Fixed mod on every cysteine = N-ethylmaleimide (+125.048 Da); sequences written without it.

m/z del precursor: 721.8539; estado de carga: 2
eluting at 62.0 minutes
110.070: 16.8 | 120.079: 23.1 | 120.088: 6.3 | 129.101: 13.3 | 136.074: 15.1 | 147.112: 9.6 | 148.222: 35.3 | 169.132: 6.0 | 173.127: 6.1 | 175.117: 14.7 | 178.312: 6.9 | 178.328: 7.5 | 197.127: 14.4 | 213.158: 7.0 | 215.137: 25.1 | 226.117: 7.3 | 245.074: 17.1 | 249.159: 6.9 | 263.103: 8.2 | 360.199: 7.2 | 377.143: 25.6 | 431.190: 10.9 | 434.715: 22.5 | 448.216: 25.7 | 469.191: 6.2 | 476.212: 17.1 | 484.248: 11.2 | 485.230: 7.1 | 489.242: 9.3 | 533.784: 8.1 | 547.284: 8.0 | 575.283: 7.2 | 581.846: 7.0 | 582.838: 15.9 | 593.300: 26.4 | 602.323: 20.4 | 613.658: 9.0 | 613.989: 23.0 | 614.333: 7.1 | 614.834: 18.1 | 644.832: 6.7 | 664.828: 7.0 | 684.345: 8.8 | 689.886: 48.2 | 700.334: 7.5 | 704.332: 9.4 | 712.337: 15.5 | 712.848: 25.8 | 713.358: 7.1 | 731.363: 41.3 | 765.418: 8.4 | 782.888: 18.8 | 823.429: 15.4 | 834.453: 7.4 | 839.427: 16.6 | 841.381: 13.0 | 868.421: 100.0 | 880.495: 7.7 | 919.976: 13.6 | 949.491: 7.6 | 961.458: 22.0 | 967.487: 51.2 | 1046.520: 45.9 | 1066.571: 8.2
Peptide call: GGFDVVHEIENAR (prob. 99%)
Monoisotopic mass: 1441.6950 Da
Error: -1.2 ppm
Cleavages seen: 9 of 12
Measured neutral mass: 1441.693 Da
Matched peaks: 175.117 -> y1, 360.199 -> y3, 489.242 -> y4, 602.323 -> y5, 731.363 -> y6, 868.421 -> y7, 434.715 -> y7(2+), 967.487 -> y8, 484.248 -> y8(2+), 1066.571 -> y9, 533.784 -> y9(2+), 664.828 -> y11(2+), 377.143 -> b4, 476.212 -> b5, 575.283 -> b6, 712.337 -> b7, 841.381 -> b8, 713.358 -> y6-H2O, 949.491 -> y8-H2O, 684.345 -> y12-H2O(2+), 448.216 -> a5, 547.284 -> a6, 712.848 -> precursor-H2O(2+), 263.103 -> int. FD, 110.070 -> immonium H, 120.079 -> immonium F

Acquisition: Organisms in this study: Yarrowia lipolytica and Rhodotorula toruloides. The proteins were cleaved with trypsin. Fragmentation = HCD.